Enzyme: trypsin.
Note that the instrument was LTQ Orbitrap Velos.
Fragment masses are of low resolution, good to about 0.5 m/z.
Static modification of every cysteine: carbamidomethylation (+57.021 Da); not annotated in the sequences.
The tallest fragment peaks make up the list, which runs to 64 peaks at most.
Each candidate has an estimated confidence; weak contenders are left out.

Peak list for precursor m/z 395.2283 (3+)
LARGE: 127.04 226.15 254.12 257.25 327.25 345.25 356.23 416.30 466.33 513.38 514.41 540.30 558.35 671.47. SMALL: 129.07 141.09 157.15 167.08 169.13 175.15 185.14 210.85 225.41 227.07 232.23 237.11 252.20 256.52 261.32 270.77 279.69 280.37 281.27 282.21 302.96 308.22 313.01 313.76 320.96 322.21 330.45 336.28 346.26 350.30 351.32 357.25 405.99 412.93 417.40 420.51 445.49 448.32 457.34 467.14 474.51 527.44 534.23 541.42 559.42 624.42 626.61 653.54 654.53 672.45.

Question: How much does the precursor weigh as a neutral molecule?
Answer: Computed: 1182.663 Da. Method: (m/z − 1.00728) × 3.

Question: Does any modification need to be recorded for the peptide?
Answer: No, none to report.

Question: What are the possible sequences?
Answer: VHHPSLPALGR
Posterior probability: 99%

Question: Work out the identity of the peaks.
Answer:
y5+	513.38
y5++	257.25
b6+	671.47
y3+	345.25
y4+	416.30
y3-H2O+ or b6-H2O++	327.25
y5+ iso1	514.41
b5-H2O+	540.30
b5+	558.35
b3-H2O+	356.23
b6++	336.28
y2+	232.23
b5++	279.69
b2+	237.11
b6+ iso1	672.45
y4+ iso1	417.40
y8++	405.99
y1+	175.15
b5-H2O+ iso1	541.42
b5+ iso1	559.42
y6+	626.61

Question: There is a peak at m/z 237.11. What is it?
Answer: m/z 237.11 is b2+: the first 2 residues (VH), charge 1+.

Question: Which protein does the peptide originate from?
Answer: TAP binding protein (TAPBP, A0AC11BLP9), residues 384 to 394; the same sequence is also encoded elsewhere (other genes: 2).

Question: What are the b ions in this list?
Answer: b2, b5 and b6.